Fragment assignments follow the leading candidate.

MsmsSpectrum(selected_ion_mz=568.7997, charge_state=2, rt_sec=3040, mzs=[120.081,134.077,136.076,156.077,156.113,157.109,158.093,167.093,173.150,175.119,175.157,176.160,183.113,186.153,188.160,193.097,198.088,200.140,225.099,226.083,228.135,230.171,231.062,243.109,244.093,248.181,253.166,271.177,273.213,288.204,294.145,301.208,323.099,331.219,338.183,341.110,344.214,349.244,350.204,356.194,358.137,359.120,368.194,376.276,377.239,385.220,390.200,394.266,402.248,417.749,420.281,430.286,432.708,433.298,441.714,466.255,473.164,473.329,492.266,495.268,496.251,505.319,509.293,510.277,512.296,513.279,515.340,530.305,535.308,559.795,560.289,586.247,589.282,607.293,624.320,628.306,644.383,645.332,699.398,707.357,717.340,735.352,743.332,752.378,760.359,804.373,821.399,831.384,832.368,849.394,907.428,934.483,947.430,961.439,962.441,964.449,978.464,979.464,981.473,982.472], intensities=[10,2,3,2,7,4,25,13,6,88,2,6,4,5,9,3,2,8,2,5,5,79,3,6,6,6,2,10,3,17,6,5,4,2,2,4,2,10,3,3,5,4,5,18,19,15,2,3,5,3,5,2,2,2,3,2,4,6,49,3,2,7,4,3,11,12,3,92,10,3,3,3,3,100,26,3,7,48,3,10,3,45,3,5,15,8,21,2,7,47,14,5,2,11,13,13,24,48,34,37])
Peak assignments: 175.119 -> y1 | 288.204 -> y2 | 402.248 -> y3 | 530.305 -> y4 | 645.332 -> y5 | 760.359 -> y6 | 377.239 -> b1 | 492.266 -> b2 | 607.293 -> b3 | 735.352 -> b4 | 849.394 -> b5 | 157.109 -> y1-H2O | 158.093 -> y1-NH3 | 271.177 -> y2-NH3 | 385.220 -> y3-NH3 | 512.296 -> y4-H2O | 513.279 -> y4-NH3 | 628.306 -> y5-NH3 | 743.332 -> y6-NH3 | 589.282 -> b3-H2O | 717.340 -> b4-H2O | 831.384 -> b5-H2O | 832.368 -> b5-NH3 | 349.244 -> a1 | 707.357 -> a4 | 821.399 -> a5 | 559.795 -> precursor-H2O++ | 560.289 -> precursor-NH3++ | 200.140 -> int NL-CO | 228.135 -> int NL | 231.062 -> int DD | 243.109 -> int QN | 244.093 -> int DQ | 356.194 -> int QNL | 358.137 -> int DQN | 359.120 -> int DDQ | 473.164 -> int DDQN | 120.081 -> Imm-F | 230.171 -> intact tag
Proposed sequence: [+229.1629]-FDDQNLR [almost certain, 99%]
Modified residues: a TMT 6/10/11-plex tag on the N-terminus; Monoisotopic mass: 1135.5825 Da; Bonds covered: 6 of 6; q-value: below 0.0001; Observed mass: 1135.585 Da

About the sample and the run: The sample material stems from Mus musculus. The sample: material: spinal cord, Triton X-100 insoluble fraction; extract: 0.5% Triton X-100 insoluble fraction. Proteolytic enzyme: trypsin. Instrument: Orbitrap Fusion Lumos.